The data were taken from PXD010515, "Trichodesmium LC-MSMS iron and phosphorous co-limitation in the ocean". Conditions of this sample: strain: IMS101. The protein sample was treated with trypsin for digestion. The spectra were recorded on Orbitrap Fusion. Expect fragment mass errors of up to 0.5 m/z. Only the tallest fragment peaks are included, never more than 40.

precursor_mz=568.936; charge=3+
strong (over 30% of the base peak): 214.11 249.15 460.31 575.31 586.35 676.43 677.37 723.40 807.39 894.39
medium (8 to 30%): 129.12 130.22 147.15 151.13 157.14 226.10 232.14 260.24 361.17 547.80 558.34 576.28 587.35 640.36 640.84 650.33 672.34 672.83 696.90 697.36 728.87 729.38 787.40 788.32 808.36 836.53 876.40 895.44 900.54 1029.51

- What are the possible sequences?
  TM(+15.99)IGQEELHNM(+15.99)EIK (99%)

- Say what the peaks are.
  m/z 147.15: y1
m/z 260.24: y2
m/z 650.33: y5
m/z 787.40: y6
m/z 900.54: y7
m/z 1029.51: y8
m/z 672.34: y11++
m/z 728.87: y12++
m/z 249.15: b2
m/z 676.43: b6
m/z 723.40: b12++
m/z 129.12: y1-H2O
m/z 677.37: b6 isotope
m/z 788.32: y6 isotope

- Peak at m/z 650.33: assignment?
  The peak at m/z 650.33 is y5: the last 5 residues (NMEIK), charge 1+.